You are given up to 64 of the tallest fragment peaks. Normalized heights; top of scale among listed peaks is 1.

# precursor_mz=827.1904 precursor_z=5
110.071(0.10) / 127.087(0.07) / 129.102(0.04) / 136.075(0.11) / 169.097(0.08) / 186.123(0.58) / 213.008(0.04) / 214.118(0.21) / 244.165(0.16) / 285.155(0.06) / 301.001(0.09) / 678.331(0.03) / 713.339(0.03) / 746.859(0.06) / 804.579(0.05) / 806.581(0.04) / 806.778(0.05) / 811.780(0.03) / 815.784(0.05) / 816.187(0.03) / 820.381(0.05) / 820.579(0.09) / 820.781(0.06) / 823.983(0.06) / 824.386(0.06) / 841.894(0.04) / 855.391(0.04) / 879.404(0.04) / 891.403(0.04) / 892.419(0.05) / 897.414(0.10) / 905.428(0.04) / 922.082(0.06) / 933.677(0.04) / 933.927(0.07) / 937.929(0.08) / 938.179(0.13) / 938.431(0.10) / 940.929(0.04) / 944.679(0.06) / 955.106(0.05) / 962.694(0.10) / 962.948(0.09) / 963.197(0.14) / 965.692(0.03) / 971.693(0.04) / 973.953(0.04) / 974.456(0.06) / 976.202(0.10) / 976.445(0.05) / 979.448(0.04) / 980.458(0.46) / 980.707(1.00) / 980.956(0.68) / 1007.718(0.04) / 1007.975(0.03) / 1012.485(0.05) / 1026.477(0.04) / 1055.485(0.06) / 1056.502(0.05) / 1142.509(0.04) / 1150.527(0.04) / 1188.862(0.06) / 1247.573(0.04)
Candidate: NVAVYHK[+72.0211]DSTVSHQQQQQYYYQHAEVANDFDHLP
ID confidence: 30%
Precursor neutral mass: 4130.916 Da
Explained peaks:
110.071(0.10) H immonium / 127.087(0.07) ? / 129.102(0.04) ? / 136.075(0.11) Y immonium / 169.097(0.08) ? / 186.123(0.58) a2 / 213.008(0.04) ? / 214.118(0.21) b2 / 244.165(0.16) ? / 285.155(0.06) b3 / 301.001(0.09) ? / 678.331(0.03) b12-H2O++ / 713.339(0.03) ? / 746.859(0.06) y13++ / 804.579(0.05) ? / 806.581(0.04) ? / 806.778(0.05) ? / 811.780(0.03) ? / 815.784(0.05) ? / 816.187(0.03) ? / 820.381(0.05) ? / 820.579(0.09) ? / 820.781(0.06) ? / 823.983(0.06) ? / 824.386(0.06) ? / 841.894(0.04) ? / 855.391(0.04) ? / 879.404(0.04) ? / 891.403(0.04) ? / 892.419(0.05) ? / 897.414(0.10) ? / 905.428(0.04) ? / 922.082(0.06) ? / 933.677(0.04) ? / 933.927(0.07) ? / 937.929(0.08) ? / 938.179(0.13) ? / 938.431(0.10) ? / 940.929(0.04) ? / 944.679(0.06) ? / 955.106(0.05) ? / 962.694(0.10) ? / 962.948(0.09) ? / 963.197(0.14) ? / 965.692(0.03) ? / 971.693(0.04) ? / 973.953(0.04) ? / 974.456(0.06) ? / 976.202(0.10) ? / 976.445(0.05) ? / 979.448(0.04) ? / 980.458(0.46) ? / 980.707(1.00) ? / 980.956(0.68) ? / 1007.718(0.04) ? / 1007.975(0.03) ? / 1012.485(0.05) ? / 1026.477(0.04) ? / 1055.485(0.06) y17++ / 1056.502(0.05) ? / 1142.509(0.04) ? / 1150.527(0.04) ? / 1188.862(0.06) ? / 1247.573(0.04) y20++

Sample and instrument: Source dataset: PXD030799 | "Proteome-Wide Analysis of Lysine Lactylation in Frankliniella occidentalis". Species: Frankliniella sp. BIOUG14947-G11. Whole thrips ground in liquid nitrogen, urea lysis, TCA precipitation, trypsin digestion, anti-L-lactyllysine antibody immunoaffinity enrichment; nanoLC reversed-phase C18, 60 min gradient, Orbitrap data-dependent MS/MS (HCD). Protease for the digest: trypsin. How were the spectra acquired? On Q Exactive HF, using HCD.